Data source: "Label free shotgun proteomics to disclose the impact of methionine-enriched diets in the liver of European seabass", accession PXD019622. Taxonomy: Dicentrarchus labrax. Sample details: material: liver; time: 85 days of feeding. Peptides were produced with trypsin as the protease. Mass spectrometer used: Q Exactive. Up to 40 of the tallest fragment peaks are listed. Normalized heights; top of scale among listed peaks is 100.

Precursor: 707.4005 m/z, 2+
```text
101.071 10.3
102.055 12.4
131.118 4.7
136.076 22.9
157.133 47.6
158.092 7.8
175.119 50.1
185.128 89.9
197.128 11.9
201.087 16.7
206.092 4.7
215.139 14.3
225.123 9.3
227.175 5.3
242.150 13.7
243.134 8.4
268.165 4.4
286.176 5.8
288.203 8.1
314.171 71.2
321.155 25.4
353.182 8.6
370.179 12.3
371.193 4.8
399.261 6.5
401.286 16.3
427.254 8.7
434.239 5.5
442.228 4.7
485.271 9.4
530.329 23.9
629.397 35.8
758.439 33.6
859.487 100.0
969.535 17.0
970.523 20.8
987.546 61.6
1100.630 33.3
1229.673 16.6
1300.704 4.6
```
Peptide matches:
1. LAELQTEVELLR | 99%
Mods: none | Chemical formula: C62H108N16O21 | Mass error: -0.7 ppm | Share of listed intensity explained: 89% | Bonds covered: 11 of 11 | From protein: Zgc:85777 (zgc:85777, A0A8P4FYT5) | Observed mass: 1412.786 Da | Residues whose order the peaks leave open: none
Assignments: 101.071 = immonium Q, 102.055 = immonium E, 157.133 = a2, 158.092 = y1-NH3, 175.119 = y1, 185.128 = b2, 201.087 = int. AE, 215.139 = int. EL-CO, 225.123 = int. EL-H2O, 227.175 = int. LL, 242.150 = int. LQ, 243.134 = int. EL, 286.176 = a3, 288.203 = y2, 314.171 = b3, 353.182 = int. ELQ-H2O, 371.193 = int. ELQ, 399.261 = a4, 401.286 = y3, 427.254 = b4, 442.228 = int. AELQ, 485.271 = y8-H2O^2+, 530.329 = y4, 629.397 = y5, 758.439 = y6, 859.487 = y7, 969.535 = y8-H2O, 970.523 = y8-NH3, 987.546 = y8, 1100.630 = y9, 1229.673 = y10, 1300.704 = y11